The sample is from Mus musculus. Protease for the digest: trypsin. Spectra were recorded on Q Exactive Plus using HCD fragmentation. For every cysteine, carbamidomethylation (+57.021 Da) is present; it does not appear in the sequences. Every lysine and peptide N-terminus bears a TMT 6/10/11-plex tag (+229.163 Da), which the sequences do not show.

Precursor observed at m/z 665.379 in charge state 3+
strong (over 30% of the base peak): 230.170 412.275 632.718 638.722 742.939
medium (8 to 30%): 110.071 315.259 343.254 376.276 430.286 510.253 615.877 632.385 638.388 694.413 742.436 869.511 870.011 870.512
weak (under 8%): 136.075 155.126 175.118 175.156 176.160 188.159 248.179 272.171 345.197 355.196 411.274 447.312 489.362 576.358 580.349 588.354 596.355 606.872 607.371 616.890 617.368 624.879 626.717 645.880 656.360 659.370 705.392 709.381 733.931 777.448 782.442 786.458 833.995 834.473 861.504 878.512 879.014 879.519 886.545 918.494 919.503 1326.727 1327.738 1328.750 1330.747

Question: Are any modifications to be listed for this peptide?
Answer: Yes, modified as follows: phosphorylation on S2.

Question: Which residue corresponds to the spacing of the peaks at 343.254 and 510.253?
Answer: The spacing of 166.999 matches serine (S) with phosphorylation, whose residue mass is 166.998.

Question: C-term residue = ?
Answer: K (lysine).

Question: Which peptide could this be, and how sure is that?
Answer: IS[+79.9663]PPVKEEEAK (high, 99%)

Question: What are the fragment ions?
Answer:
230.17: cleaved tag
315.26: a_1+
343.25: b_1+
376.28: y_1+
412.28: b_2-H3PO4+
430.29: y_2-NH3+
447.31: y_2+
510.25: b_2+
576.36: y_3+
596.36: y_6++
632.72: precursor-H3PO4+++
659.37: precursor-H2O+++
694.41: y_8++
705.39: y_4+
733.93: y_9-H2O++
742.94: y_9++
777.45: y_10-H3PO4++

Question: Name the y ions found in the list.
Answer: y1, y2, y3, y4, y6, y8 and y9.

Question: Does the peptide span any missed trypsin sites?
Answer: The missed-cleavage count is 1, with no cut after K6.

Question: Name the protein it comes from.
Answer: Zinc finger CCCH domain-containing protein 14 (Zc3h14, Q8BJ05), residues 408 to 418.